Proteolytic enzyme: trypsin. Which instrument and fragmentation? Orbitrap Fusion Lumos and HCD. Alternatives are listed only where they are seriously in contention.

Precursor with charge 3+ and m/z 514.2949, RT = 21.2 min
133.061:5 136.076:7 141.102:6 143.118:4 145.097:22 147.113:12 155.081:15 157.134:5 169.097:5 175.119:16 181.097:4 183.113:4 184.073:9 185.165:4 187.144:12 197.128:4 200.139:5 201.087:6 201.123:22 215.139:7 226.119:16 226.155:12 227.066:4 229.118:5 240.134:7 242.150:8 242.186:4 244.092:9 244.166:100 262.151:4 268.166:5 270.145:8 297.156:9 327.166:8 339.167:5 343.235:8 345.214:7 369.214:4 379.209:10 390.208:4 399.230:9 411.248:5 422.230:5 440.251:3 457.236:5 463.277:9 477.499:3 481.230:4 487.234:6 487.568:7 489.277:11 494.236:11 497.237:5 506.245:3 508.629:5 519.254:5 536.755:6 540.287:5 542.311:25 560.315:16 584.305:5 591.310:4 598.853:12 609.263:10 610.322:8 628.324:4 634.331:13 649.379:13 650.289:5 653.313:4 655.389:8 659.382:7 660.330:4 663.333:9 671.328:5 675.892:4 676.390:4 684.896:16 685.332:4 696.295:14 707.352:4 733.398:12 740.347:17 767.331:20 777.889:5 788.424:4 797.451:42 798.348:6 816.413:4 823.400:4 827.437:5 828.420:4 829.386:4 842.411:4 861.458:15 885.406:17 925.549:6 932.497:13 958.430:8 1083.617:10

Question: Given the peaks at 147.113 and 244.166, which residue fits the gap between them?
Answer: The difference is 97.053, which corresponds to proline (P), residue mass 97.053.

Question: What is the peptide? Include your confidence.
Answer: ATATISAKPQITNPK (0.98)

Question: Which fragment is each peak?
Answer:
a2: 145.097
y1: 147.113
b2-H2O: 155.081
b3-H2O: 226.119
y2-H2O: 226.155
y2: 244.166
b4-H2O: 327.166
y7++: 399.230
b5-H2O: 440.251
y8++: 463.277
y10++: 542.311
y11++: 598.853
y12++: 649.379
y13-H2O++: 675.892
y13-H2O++ isotope: 676.390
y13++: 684.896
y7: 797.451
y8: 925.549
y10: 1083.617

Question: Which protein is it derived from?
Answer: WW domain-binding protein 11 (WBP11, Q9Y2W2), residues 558 to 572.

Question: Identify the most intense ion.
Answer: That peak, m/z 244.166, is y2: the last 2 residues (PK), charge 1+.